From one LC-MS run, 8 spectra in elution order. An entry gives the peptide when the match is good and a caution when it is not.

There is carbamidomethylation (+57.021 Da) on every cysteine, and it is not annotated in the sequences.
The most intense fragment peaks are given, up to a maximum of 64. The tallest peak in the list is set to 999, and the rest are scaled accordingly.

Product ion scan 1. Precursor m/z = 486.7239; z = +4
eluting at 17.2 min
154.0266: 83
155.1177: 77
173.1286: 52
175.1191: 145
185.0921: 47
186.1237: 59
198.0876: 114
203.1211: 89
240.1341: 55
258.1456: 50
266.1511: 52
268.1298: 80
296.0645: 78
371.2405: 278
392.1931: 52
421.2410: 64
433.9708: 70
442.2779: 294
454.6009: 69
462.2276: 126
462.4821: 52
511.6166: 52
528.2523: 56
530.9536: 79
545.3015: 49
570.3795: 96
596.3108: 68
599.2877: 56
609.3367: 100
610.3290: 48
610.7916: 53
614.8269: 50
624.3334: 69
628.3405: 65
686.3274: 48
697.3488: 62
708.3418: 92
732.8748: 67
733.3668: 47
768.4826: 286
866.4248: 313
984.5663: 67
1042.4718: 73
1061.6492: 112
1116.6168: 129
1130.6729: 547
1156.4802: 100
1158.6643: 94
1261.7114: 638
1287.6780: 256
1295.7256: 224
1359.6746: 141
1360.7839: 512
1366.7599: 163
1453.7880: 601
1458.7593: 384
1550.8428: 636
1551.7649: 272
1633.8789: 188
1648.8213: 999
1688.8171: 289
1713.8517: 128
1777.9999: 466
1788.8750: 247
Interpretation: GGT[+79.9663]PSASTRNS[+79.9663]PTKAPVR (prob. 0.70); else GGT[+79.9663]PSAS[+79.9663]TRNSPTKAPVR (prob. 0.15); else GGT[+79.9663]PSAST[+79.9663]RNSPTKAPVR (prob. 0.10)
The fragments leave the site open.
Peak annotations (first sequence):
* 175.12 = y1 +R
* 371.24 = y3 +PV
* 186.12 = y3²⁺
* 442.28 = y4 +A
* 697.35 = y12²⁺
* 732.87 = y13²⁺ +A
* 1551.76 = y14 +S
* 1648.82 = y15 +P
* 296.06 = b3 +GGT[+79.9663]
* 1295.73 = y12-H3PO4
* 1366.76 = y13-H3PO4
* 1453.79 = y14-H3PO4
* 1550.84 = y15-H3PO4
* 866.42 = y16-H3PO4²⁺
* 1788.88 = y17-H3PO4
* 198.09 = b3-H3PO4
* 462.23 = precursor-H3PO4⁴⁺
* 185.09 = internal PS
* 462.48 = precursor-H3PO4⁴⁺ isotope

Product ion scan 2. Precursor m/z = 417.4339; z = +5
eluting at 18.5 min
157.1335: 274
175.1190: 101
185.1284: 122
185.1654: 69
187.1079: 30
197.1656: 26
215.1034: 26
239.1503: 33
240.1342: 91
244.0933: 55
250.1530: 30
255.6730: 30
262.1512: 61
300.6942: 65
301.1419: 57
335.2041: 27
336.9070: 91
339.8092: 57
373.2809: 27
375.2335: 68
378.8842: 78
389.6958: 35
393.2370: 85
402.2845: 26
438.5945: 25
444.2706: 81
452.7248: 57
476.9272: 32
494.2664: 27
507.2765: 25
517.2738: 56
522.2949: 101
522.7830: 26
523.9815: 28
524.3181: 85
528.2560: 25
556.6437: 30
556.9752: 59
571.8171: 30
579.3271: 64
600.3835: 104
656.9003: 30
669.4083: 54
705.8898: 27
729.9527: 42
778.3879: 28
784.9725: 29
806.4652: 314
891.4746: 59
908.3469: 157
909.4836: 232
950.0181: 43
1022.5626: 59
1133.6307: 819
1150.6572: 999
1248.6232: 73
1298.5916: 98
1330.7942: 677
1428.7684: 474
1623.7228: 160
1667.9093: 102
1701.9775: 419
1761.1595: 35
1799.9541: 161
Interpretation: ALVDQKPSVIKHS[+79.9663]PTVKR (prob. 0.99)
Peak annotations:
* 175.12 = y1 +R
* 402.28 = y3 +VK
* 600.38 = y5 +PT
* 300.69 = y5²⁺
* 452.72 = y7²⁺ +HS[+79.9663]
* 1428.77 = y12
* 476.93 = y12³⁺
* 1799.95 = y15 +DQK
* 950.02 = y16²⁺ +V
* 185.13 = b2 +AL
* 669.41 = y6-H3PO4
* 335.20 = y6-H3PO4²⁺
* 806.47 = y7-H3PO4
* 524.32 = y9-H3PO4²⁺
* 1330.79 = y12-H3PO4
* 705.89 = y12-H2O²⁺
* 729.95 = y13-H3PO4²⁺
* 1667.91 = y14-NH3
* 1701.98 = y15-H3PO4
* 891.47 = y15-H2O²⁺
* 157.13 = a2
* 187.11 = internal SV
* 215.10 = internal VD
* 244.09 = internal DQ

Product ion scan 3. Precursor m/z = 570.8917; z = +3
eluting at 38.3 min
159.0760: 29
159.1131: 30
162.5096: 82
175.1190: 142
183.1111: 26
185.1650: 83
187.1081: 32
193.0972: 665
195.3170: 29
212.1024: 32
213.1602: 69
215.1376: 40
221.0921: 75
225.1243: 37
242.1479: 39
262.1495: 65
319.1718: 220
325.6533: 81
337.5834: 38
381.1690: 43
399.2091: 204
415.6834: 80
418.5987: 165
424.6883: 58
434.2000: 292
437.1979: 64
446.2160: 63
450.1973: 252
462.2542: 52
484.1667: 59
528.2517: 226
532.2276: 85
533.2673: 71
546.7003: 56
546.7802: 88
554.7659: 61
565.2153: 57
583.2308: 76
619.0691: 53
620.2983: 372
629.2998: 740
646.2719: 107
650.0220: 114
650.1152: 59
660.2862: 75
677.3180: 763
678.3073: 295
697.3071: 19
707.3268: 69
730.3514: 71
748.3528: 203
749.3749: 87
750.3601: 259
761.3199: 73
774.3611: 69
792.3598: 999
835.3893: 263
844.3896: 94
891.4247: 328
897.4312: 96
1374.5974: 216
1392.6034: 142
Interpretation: GYTS[+79.9663]DSEVYTEHSR (prob. 0.80); else GYTSDS[+79.9663]EVYTEHSR (prob. 0.10); else GYT[+79.9663]SDSEVYTEHSR (prob. 0.05)
The fragments leave the site open.
Peak annotations (first sequence):
* 175.12 = y1 +R
* 262.15 = y2 +S
* 399.21 = y3 +H
* 528.25 = y4 +E
* 629.30 = y5 +T
* 792.36 = y6 +Y
* 891.42 = y7 +V
* 446.22 = y7²⁺
* 221.09 = b2 +GY
* 774.36 = y6-H2O
* 646.27 = y11-H3PO4²⁺
* 1392.60 = y12-H3PO4
* 193.10 = a2
* 565.22 = precursor-NH3³⁺

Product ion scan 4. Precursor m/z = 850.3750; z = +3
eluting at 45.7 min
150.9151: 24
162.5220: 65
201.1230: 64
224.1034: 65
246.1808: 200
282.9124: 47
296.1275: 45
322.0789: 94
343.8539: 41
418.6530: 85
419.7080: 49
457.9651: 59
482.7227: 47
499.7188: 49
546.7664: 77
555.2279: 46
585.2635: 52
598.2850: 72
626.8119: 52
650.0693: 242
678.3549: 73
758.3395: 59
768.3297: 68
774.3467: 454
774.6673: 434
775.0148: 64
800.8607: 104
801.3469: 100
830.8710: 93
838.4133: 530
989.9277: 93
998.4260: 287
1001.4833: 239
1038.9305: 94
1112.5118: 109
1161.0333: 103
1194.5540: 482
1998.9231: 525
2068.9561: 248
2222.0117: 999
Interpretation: LDPGS[+79.9663]PEIHNQSPVCPEHNDVK (prob. 0.60); else LDPGSPEIHNQS[+79.9663]PVCPEHNDVK (prob. 0.30)
The fragments leave the site open.
Peak annotations (first sequence):
* 246.18 = y2 +VK
* 838.41 = y7
* 419.71 = y7²⁺
* 998.43 = y8 +C
* 499.72 = y8²⁺
* 1194.55 = y10 +PV
* 830.87 = y14²⁺
* 2068.96 = y18-H3PO4
* 201.12 = a2
* 322.08 = internal PGS[+79.9663]

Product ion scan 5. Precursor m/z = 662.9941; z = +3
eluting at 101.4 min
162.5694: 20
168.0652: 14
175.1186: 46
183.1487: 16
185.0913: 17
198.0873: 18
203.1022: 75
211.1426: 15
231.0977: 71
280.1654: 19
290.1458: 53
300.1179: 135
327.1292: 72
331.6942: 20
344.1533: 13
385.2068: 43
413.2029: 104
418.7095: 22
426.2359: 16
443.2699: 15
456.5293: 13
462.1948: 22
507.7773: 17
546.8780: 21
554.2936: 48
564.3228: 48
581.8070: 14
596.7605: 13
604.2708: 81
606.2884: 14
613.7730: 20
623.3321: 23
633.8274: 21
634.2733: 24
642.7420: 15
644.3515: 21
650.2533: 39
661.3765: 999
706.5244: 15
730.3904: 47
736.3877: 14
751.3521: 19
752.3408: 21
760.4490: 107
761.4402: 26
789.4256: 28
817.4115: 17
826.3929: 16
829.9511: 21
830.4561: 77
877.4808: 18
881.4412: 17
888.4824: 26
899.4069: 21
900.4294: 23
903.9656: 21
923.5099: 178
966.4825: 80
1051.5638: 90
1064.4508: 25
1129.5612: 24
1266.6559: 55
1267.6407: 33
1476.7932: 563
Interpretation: TES[+79.9663]LPLSQQYVPFGGKR (prob. 0.99)
Peak annotations:
* 175.12 = y1 +R
* 564.32 = y5
* 661.38 = y6 +P
* 760.45 = y7 +V
* 923.51 = y8 +Y
* 1051.56 = y9 +Q
* 1266.66 = y11 +SQ
* 633.83 = y11²⁺
* 1476.79 = y13 +PL
* 231.10 = b2 +TE
* 1064.45 = b9
* 644.35 = y6-NH3
* 581.81 = y10-NH3²⁺
* 730.39 = y13-NH3²⁺
* 829.95 = y15-H3PO4²⁺
* 300.12 = b3-H3PO4
* 413.20 = b4-H3PO4
* 623.33 = b6-H3PO4
* 966.48 = b9-H3PO4
* 1129.56 = b10-H3PO4
* 203.10 = a2
* 183.15 = internal LP-CO
* 211.14 = internal LP
* 344.15 = internal SQQ
* 426.24 = internal PLSQ
* 554.29 = internal PLSQQ

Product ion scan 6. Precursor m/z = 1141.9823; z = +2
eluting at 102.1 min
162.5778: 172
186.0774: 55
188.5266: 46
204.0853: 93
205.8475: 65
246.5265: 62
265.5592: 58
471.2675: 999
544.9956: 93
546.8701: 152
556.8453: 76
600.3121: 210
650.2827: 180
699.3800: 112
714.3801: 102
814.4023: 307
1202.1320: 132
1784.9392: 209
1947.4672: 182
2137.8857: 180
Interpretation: ITLEDDS[+79.9663]DEEELDVEPAQR (prob. 0.45); else IT[+79.9663]LEDDSDEEELDVEPAQR (prob. 0.15)
The fragments leave the site open.
Peak annotations (first sequence):
* 471.27 = y4
* 600.31 = y5 +E
* 699.38 = y6 +V
* 814.40 = y7 +D

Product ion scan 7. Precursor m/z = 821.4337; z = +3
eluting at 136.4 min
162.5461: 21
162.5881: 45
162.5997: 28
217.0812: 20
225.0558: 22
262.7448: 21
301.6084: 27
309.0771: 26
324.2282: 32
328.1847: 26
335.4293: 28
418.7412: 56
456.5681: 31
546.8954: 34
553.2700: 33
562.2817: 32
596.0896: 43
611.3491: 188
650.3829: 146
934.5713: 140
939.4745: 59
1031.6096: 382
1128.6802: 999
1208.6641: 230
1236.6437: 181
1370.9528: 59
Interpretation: RPMETAAIS[+79.9663]PSLPPPLIPLPER (prob. 0.80); else RPMETAAISPS[+79.9663]LPPPLIPLPER (prob. 0.05)
The fragments leave the site open.
Peak annotations (first sequence):
* 611.35 = y5
* 934.57 = y8 +PLI
* 1031.61 = y9 +P
* 1128.68 = y10 +P
* 939.47 = b9-H3PO4
* 562.28 = b11-H3PO4²⁺
* 1236.64 = b12-H3PO4
* 324.23 = internal PLI

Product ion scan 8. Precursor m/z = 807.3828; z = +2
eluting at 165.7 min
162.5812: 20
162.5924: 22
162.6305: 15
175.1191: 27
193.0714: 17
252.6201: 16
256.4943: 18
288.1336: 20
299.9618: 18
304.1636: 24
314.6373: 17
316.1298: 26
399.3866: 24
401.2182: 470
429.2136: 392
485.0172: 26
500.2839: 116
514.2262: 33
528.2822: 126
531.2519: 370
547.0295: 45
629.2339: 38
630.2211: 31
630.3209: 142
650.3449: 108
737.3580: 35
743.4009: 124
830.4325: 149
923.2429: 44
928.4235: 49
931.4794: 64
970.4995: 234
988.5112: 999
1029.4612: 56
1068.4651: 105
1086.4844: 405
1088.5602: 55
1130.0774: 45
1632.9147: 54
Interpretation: [-17.0265]-QGFLVGTSLVGS[+79.9663]TER (prob. 0.65); else [-17.0265]-QGFLVGTSLVGST[+79.9663]ER (prob. 0.35)
The fragments leave the site open.
Peak annotations (first sequence):
* 175.12 = y1 +R
* 304.16 = y2 +E
* 629.23 = y5 +GS[+79.9663]T
* 928.42 = y8 +SLV
* 1029.46 = y9 +T
* 1086.48 = y10 +G
* 316.13 = b3 +[-17.0265]-QGF
* 429.21 = b4 +L
* 528.28 = b5 +V
* 531.25 = y5-H3PO4
* 630.32 = y6-H3PO4
* 743.40 = y7-H3PO4
* 830.43 = y8-H3PO4
* 931.48 = y9-H3PO4
* 988.51 = y10-H3PO4
* 1068.47 = y10-H2O
* 288.13 = a3
* 401.22 = a4
* 500.28 = a5

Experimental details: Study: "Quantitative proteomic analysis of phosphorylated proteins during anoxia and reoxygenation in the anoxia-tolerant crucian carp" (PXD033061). Derived from Carassius carassius. Cleaved with trypsin. The mass spectrometer used for acquisition was Q Exactive.